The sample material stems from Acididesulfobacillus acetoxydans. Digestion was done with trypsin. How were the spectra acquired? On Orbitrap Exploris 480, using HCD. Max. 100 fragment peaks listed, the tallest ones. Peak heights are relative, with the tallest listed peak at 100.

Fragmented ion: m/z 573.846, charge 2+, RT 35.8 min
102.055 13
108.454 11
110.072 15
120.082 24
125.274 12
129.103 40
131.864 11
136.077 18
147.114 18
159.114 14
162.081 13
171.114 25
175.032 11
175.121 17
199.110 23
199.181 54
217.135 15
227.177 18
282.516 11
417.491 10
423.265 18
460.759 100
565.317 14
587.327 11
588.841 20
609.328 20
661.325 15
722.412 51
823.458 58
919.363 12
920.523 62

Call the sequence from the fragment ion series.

Precursor m/z 573.846, charge 2+, neutral mass 1145.677 Da.

For the y series, read from the C-terminus and start from water plus a proton (19.018):
y1 147.114: +128.096 = K
y3 423.265: +276.151 = a gap (could be L/I + Y, in either order)
y(n) 609.328: +186.063 = a gap (could be W, or A + D, or E + G, in either order)
y(n) 722.412: +113.084 = L/I
y(n) 823.458: +101.046 = T
y(n) 920.523: +97.065 = P
Taking the last y ion from MH+ leaves 226.16 = perhaps L/I + L/I

That gives [226.16]PTL[186.063][276.151]K; these steps do not settle the rest. L stands for leucine or isoleucine, which have the same mass.

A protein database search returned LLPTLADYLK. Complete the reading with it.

The gap of 226.16 is LL, calculated 226.168.
The gap of 186.063 is AD, calculated 186.064.
The gap of 276.151 is YL, calculated 276.147.
Its calculated mass is 1145.670 Da, and the precursor gives 1145.677.

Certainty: 99%
Assignments: y1-H2O+ = 129.103 | Y immonium = 136.077 | y1+ = 147.114 | PT-CO internal = 171.114 | PT internal = 199.110 | a2+ = 199.181 | b2+ = 227.177 | y3+ = 423.265 | y8++ = 460.759 | y5+ = 609.328 | PTLADY internal = 661.325 | y6+ = 722.412 | y7+ = 823.458 | y8+ = 920.523